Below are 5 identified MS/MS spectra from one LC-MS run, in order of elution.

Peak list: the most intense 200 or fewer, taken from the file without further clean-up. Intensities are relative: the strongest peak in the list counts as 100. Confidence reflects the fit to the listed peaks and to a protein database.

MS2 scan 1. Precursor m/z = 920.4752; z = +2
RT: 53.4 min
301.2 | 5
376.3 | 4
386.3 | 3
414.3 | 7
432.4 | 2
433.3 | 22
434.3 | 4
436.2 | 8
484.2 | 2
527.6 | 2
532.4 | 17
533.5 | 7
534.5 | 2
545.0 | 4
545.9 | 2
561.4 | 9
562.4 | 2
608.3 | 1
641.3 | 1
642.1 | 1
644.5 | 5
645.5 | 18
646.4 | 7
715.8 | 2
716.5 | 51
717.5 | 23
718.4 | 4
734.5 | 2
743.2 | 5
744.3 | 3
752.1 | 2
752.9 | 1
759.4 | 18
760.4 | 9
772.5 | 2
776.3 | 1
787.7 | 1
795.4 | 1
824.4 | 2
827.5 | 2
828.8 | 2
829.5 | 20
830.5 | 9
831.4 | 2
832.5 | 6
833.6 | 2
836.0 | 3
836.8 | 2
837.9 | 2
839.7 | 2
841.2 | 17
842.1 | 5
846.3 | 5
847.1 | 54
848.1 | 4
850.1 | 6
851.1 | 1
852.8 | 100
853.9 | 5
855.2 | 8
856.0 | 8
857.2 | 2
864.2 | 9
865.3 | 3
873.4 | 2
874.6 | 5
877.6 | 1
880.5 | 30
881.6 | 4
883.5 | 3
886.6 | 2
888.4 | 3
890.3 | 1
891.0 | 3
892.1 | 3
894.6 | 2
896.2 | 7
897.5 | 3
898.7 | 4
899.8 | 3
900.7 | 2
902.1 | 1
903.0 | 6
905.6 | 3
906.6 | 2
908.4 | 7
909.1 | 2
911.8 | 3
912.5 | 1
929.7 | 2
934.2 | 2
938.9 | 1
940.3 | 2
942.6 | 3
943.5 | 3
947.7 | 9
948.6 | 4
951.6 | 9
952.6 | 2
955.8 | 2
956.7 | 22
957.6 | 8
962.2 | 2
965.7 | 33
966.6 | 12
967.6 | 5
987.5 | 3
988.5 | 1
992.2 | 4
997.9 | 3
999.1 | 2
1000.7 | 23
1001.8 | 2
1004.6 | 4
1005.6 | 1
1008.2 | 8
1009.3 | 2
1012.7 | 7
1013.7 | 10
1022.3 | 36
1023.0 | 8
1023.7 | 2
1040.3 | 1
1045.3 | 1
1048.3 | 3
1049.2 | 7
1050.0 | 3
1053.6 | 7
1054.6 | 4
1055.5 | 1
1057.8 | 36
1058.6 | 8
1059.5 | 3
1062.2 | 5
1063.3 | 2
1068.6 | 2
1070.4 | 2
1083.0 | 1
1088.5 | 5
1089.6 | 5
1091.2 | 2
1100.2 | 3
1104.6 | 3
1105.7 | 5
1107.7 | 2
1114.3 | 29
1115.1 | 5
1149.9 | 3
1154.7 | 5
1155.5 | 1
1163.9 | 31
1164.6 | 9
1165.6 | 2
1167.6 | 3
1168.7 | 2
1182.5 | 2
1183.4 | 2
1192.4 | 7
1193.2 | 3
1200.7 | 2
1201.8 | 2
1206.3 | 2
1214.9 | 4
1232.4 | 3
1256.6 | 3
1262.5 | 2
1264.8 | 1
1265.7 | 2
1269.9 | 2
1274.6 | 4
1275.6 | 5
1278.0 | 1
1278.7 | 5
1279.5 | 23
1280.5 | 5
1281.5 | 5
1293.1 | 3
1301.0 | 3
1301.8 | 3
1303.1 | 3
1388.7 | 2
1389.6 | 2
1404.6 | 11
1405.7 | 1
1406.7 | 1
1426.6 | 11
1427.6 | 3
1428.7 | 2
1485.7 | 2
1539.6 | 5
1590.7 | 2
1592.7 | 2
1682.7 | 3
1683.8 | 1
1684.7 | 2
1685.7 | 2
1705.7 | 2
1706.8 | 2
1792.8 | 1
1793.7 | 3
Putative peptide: [+229.1629]-AIFPNGQFQGDNFR - high, 90%
Elemental formula: C81[13C]4H123N22[15N]O23; Order taken from the database: N5-G6, Q7-F8, Q9-D11, N12-R14
Peaks accounted for: y3 436.2 | y10 1182.5 | y11 1279.5 | y12 1426.6 | y13 1539.6 | b1 301.2 | b2 414.3 | b3 561.4 | b6 829.5 | b8 1104.6 | b11 1404.6 | y7-H2O++ 433.3 | b3 isotope 562.4 | b6 isotope 830.5 | y10 isotope 1183.4 | y11 isotope 1280.5 | b11 isotope 1405.7 | y12 isotope 1427.6

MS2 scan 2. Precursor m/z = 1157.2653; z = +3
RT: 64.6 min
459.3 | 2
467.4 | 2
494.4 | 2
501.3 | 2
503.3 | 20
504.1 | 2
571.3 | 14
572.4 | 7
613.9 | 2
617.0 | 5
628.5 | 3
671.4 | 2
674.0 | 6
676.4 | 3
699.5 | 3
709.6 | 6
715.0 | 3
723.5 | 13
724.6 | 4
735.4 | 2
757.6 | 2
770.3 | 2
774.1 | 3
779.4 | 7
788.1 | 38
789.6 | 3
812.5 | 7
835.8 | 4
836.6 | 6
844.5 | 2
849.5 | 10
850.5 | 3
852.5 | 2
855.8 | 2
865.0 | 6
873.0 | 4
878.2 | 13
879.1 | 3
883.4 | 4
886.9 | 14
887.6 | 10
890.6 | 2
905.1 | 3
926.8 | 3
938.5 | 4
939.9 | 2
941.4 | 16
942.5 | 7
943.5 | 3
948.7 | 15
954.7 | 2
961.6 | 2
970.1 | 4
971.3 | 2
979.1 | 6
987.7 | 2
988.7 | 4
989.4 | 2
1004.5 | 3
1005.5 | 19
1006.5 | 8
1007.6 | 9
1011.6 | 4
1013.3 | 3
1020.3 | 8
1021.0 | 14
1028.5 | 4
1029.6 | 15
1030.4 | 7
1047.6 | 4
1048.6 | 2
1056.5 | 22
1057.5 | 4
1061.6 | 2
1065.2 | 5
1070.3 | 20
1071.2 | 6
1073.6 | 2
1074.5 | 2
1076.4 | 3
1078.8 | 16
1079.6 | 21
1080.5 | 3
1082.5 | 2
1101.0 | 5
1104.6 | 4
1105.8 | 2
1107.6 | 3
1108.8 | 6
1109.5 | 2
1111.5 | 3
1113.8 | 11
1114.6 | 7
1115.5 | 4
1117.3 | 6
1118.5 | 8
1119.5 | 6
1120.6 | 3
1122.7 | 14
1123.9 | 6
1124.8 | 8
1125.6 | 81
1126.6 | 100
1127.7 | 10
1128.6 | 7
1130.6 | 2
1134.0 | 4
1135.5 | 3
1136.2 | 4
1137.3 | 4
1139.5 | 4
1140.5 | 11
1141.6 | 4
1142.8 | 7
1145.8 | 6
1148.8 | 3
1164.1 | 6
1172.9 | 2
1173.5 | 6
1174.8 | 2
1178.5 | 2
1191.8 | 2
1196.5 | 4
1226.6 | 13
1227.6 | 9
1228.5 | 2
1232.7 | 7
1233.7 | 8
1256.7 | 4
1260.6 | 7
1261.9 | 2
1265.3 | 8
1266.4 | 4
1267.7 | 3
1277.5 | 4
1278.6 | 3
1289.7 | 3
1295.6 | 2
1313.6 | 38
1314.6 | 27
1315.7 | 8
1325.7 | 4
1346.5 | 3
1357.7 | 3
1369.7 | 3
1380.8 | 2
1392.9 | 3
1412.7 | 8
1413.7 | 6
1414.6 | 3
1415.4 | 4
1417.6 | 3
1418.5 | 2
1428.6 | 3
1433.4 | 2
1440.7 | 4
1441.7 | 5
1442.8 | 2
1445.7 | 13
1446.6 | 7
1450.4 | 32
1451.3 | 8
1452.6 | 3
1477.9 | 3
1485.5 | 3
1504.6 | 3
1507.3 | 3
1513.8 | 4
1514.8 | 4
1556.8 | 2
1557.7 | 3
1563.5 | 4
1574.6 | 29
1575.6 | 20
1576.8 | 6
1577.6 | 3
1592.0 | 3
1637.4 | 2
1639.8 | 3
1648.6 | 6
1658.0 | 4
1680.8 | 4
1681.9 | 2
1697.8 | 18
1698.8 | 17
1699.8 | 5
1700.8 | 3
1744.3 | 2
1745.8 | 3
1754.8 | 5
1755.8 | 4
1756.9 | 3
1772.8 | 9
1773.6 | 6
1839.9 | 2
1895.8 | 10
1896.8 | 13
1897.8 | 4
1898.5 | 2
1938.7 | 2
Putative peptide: [+229.1629]-RDTSSNDINGGVEPTPSTVSTPSPSADLLGLR - very high, 99%
Elemental formula: C142[13C]4H242N41[15N]O55; Order taken from the database: R1-D2, T3-D7, N9-G11, P14-T15, P16-S17, P24-D27, L28-R32
Peaks accounted for: y5 571.3 | y9 941.4 | y10 1028.5 | y11 1125.6 | y12 1226.6 | y13 1313.6 | y14 1412.7 | y15 1513.8 | y17 1697.8 | y17++ 849.5 | y19 1895.8 | y19++ 948.7 | b2 501.3 | b7 1005.5 | b7++ 503.3 | b8 1118.5 | b11 1346.5 | b12 1445.7 | b12++ 723.5 | b13 1574.6 | b13++ 788.1 | b15 1772.8 | b15++ 886.9 | b18++ 1029.6 | b19++ 1078.8 | b20++ 1122.7 | b27++ 1450.4 | y13-H2O 1295.6 | b15-H2O 1754.8 | b18-H2O++ 1020.3 | y9 isotope 942.5 | b7 isotope 1006.5 | y12 isotope 1227.6 | y13 isotope 1314.6 | y14 isotope 1413.7 | b12 isotope 1446.6 | y15 isotope 1514.8 | b13 isotope 1575.6 | y17 isotope 1698.8 | b15 isotope 1773.6 | y19 isotope 1896.8

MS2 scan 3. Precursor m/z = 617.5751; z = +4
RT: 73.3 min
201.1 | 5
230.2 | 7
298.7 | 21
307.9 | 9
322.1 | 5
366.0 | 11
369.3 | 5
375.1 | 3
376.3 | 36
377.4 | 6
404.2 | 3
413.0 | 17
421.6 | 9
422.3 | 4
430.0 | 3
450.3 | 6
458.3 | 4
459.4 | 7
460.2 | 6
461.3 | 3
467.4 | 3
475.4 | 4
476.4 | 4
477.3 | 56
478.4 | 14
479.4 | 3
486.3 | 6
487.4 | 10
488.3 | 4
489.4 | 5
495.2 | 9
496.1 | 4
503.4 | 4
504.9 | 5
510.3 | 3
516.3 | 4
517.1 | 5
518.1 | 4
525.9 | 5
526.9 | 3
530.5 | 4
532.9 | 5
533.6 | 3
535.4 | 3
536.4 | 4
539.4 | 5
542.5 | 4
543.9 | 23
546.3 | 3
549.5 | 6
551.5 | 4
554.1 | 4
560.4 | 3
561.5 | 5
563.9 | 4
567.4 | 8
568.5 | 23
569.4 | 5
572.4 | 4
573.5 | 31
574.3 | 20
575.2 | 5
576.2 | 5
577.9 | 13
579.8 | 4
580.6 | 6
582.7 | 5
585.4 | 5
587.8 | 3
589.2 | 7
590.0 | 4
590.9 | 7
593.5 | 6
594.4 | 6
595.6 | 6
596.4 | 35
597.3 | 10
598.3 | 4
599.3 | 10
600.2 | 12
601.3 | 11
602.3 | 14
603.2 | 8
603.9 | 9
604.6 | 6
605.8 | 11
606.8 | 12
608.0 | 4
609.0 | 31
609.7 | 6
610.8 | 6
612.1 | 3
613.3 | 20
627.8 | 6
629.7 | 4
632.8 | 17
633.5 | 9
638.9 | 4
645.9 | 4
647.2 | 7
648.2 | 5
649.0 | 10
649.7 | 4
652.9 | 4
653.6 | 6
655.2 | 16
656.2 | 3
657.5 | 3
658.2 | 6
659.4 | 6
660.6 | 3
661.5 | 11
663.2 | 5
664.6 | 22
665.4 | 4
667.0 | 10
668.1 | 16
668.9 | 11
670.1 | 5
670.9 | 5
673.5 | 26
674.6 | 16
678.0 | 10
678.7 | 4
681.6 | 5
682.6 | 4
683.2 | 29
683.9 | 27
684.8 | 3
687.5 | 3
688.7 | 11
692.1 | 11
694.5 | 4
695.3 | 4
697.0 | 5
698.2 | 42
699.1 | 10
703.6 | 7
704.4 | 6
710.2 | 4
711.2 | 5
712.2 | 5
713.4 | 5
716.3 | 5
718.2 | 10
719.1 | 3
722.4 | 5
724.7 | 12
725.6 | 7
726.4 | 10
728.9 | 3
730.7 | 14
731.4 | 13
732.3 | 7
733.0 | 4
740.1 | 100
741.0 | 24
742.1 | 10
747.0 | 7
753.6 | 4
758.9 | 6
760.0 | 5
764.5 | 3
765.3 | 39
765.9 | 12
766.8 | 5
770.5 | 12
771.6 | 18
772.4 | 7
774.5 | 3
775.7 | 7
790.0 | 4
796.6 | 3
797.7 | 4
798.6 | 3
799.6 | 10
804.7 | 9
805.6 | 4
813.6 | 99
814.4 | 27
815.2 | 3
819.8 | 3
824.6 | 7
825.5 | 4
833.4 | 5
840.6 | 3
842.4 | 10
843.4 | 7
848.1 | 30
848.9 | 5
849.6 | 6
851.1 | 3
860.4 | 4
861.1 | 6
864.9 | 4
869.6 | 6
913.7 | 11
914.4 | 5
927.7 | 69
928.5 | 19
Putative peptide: [+229.1629]-SGSLREFEETLFC[+125.0477]HTK[+229.1629] - very high, 99%
Elemental formula: C104[13C]8H173N25[15N]2O33S; Order taken from the database: S1-R5, E6-E8, T10-L11
Peaks accounted for: y1 376.3 | y2 477.3 | y4 842.4 | y8++ 667.0 | b5++ 366.0 | b8++ 568.5 | b9++ 632.8 | b11++ 740.1 | b12++ 813.6 | b13++ 927.7 | b15+++ 698.2 | p-H2O++++ 613.3 | y1 isotope 377.4 | y2 isotope 478.4 | y4 isotope 843.4

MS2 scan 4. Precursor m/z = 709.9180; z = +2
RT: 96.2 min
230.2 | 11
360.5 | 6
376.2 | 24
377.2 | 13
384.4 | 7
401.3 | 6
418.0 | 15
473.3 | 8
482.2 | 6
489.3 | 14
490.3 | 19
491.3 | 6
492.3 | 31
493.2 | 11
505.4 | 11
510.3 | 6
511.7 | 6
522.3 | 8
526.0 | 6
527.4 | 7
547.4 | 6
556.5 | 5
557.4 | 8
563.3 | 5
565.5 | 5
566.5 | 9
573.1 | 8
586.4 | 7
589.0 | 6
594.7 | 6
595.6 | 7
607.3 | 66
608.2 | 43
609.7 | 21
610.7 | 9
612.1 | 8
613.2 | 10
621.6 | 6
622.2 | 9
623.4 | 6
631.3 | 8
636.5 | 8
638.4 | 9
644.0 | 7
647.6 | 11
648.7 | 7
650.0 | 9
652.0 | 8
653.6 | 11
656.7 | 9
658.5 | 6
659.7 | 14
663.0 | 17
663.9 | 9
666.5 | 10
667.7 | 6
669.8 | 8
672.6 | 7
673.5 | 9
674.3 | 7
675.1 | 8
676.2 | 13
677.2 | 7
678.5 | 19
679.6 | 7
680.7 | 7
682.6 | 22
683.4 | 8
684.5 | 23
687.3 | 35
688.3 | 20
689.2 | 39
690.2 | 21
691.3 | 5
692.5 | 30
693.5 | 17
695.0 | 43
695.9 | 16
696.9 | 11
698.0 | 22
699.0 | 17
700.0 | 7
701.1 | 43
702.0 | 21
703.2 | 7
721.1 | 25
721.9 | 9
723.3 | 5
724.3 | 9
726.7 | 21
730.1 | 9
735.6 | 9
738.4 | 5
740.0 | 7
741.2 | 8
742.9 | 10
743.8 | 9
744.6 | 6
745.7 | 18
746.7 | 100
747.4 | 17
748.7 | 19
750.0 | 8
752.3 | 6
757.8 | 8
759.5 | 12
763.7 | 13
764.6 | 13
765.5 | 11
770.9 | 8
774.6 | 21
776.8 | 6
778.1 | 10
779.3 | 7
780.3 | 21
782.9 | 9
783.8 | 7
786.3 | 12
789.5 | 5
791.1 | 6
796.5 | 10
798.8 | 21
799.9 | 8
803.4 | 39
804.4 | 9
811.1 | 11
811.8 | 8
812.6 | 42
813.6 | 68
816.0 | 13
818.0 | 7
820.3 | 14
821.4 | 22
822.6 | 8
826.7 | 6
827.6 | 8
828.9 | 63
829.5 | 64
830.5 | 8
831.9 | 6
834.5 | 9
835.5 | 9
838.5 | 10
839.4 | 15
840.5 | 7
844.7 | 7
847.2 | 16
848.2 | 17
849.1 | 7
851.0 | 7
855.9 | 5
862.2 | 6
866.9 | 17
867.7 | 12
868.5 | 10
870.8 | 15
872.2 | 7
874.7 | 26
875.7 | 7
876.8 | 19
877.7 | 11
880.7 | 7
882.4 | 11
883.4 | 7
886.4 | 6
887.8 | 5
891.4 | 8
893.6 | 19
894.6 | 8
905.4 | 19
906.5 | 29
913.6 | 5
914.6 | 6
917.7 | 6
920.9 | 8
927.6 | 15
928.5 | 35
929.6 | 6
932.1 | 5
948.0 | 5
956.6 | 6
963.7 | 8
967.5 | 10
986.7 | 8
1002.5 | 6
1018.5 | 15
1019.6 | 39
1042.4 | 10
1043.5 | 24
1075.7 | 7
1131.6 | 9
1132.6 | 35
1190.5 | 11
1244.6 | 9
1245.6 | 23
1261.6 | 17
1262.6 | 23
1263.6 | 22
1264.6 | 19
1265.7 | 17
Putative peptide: [+229.1629]-FDDNLAILLR - high, 90%
Elemental formula: C62[13C]4H108N15[15N]O18; Order taken from the database: N4-L5
Peaks accounted for: y3 401.3 | y7 812.6 | y8 927.6 | y9 1042.4 | b2 492.3 | b3 607.3 | b5 834.5 | b6 905.4 | b7 1018.5 | b8 1131.6 | b9 1244.6 | p-H2O++ 701.1 | b2 isotope 493.2

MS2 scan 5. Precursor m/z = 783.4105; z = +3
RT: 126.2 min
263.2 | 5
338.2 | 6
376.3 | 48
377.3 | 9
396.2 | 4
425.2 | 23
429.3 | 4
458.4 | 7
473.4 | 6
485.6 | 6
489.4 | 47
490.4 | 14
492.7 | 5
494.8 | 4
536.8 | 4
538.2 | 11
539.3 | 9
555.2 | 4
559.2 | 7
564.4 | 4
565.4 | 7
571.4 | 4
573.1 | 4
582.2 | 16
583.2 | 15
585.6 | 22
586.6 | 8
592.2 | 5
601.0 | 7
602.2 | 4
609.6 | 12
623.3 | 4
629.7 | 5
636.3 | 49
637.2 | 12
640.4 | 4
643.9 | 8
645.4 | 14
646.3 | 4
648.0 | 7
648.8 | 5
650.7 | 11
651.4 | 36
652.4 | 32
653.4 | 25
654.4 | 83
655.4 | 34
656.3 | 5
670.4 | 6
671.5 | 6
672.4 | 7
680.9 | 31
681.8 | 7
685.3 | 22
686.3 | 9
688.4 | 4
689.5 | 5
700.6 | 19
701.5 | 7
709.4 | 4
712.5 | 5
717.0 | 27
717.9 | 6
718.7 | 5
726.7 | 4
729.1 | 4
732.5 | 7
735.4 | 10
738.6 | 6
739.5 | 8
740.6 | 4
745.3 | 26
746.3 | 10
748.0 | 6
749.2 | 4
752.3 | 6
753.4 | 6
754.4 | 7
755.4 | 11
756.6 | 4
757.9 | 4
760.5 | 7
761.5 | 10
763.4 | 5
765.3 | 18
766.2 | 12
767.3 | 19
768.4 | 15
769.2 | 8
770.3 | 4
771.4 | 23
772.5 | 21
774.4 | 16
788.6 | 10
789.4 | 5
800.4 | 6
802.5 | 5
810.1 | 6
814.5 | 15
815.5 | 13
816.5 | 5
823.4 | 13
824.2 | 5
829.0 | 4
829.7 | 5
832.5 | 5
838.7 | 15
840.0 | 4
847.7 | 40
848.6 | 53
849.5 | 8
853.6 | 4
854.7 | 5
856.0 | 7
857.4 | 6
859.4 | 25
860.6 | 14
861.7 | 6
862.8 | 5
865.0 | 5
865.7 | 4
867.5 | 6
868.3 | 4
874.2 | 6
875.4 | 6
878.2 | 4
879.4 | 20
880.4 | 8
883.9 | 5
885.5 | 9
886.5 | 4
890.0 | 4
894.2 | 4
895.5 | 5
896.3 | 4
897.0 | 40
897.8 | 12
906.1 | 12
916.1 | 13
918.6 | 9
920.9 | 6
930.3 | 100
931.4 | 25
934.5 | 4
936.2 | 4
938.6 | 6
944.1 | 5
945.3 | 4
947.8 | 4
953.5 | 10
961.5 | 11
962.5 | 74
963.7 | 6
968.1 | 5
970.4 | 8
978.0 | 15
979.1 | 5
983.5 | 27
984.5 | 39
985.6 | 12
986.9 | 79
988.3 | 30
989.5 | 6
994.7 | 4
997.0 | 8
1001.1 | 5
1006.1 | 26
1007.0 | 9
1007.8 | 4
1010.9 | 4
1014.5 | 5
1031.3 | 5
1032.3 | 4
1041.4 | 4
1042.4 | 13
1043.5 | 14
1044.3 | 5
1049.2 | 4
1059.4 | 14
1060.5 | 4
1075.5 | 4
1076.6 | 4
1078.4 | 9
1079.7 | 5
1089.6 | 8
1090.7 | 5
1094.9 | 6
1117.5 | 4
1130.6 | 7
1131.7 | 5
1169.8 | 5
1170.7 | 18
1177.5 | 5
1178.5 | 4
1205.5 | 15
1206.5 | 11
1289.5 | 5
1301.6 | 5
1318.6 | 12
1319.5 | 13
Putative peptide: [+229.1629]-MGASLVSIETAAESSFLSYR - very high, 99%
Elemental formula: C100[13C]4H167N24[15N]O34S; Order taken from the database: M1-A3, S4-L5, S7-E9, Y19-R20
Peaks accounted for: y2 338.2 | y3 425.2 | y4 538.2 | y5 685.3 | y7 859.4 | y8 988.3 | y9 1059.4 | y10 1130.6 | y17++ 930.3 | b3 489.4 | b5 689.5 | b6 788.6 | b9 1117.5 | b11++ 645.4 | b13++ 745.3 | b16++ 906.1 | b17++ 962.5 | b18++ 1006.1 | y6-NH3 755.4 | b11-H2O++ 636.3 | b16-H2O++ 897.0 | y12++ or b12++ 680.9 | b3 isotope 490.4 | y5 isotope 686.3 | b6 isotope 789.4 | y7 isotope 860.6 | y8 isotope 989.5 | y9 isotope 1060.5 | y10 isotope 1131.7

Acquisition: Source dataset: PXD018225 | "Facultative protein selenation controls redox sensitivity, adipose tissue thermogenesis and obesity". Sample source (organism): Mus musculus. Tissue homogenized with TCEP and iodoacetamide or NEM alkylation, LysC/trypsin digestion, C18 SPE; nanoLC C18 180 min gradient, data-dependent MS/MS on Orbitrap (Fusion/Velos), some experiments with TMT SPS-MS3 quantitation. Enzymatic digestion was performed using trypsin. How were the spectra acquired? On LTQ Orbitrap Velos, using CID. Fragments were measured at unit resolution, so match them within 0.5 m/z.